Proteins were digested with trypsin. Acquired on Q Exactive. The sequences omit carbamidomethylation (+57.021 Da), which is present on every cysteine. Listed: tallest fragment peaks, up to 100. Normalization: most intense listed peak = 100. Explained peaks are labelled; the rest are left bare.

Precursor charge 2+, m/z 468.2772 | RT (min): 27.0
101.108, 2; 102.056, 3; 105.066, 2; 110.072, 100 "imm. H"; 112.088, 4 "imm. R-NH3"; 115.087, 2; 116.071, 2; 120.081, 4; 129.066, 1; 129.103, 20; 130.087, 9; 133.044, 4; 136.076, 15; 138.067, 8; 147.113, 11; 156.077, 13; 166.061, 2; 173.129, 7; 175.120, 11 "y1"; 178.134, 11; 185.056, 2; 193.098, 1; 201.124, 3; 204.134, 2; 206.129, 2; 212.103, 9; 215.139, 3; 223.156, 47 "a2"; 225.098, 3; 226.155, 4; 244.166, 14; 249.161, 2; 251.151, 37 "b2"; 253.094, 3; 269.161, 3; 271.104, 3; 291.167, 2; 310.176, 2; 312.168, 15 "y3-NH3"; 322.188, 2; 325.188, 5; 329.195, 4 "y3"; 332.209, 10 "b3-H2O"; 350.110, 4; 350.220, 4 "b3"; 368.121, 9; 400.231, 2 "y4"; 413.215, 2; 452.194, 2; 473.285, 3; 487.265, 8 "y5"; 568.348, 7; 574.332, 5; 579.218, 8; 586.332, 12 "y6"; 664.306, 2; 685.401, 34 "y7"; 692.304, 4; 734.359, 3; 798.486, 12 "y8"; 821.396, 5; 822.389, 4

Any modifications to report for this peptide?
Negative.

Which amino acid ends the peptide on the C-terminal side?
Arginine, written R.

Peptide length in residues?
Peptide length = 9 residues.

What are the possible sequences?
HLVVSAPGR (very strong)
Likely interfering peptide: DDHPNLPK (2+, m/z 468.24): 147.11 [y1] | 244.17 [y2] | 368.12 [b3] | 568.35 [y5] | 579.22 [b5] | 692.30 [b6]